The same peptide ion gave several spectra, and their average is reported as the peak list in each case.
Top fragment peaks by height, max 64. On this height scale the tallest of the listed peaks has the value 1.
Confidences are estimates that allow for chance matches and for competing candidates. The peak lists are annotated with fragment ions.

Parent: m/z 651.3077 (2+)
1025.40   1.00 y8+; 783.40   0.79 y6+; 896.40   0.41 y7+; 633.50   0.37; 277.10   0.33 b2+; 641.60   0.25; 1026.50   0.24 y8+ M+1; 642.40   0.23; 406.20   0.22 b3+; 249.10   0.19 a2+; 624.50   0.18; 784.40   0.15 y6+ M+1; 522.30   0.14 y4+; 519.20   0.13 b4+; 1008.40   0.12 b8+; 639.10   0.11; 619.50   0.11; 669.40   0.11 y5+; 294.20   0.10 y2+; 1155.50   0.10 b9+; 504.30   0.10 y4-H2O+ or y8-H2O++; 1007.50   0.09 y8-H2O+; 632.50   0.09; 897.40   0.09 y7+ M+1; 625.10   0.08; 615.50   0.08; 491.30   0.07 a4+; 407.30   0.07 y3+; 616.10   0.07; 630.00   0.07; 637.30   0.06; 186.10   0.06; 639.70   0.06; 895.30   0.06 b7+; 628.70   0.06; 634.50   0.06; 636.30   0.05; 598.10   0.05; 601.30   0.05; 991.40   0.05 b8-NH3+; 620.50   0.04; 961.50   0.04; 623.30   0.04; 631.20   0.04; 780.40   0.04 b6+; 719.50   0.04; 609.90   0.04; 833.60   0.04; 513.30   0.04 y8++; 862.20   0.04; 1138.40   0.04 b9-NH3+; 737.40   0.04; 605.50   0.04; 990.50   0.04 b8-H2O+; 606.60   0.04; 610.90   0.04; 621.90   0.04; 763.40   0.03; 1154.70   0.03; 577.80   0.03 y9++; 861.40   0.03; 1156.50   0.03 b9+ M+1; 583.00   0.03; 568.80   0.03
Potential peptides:
1) FEEINM[Oxidation]DLFK (0.99)
Formula: C59H88N12O19S
Intensity explained: 63%
Protein: Endoplasmic reticulum chaperone BiP (bip1, P36604)
Location: 332-341
Protein's organism: Schizosaccharomyces pombe

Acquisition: This one is from Schizosaccharomyces pombe. Fragmented by CID. MS2 resolution: low (0.5 m/z tolerance).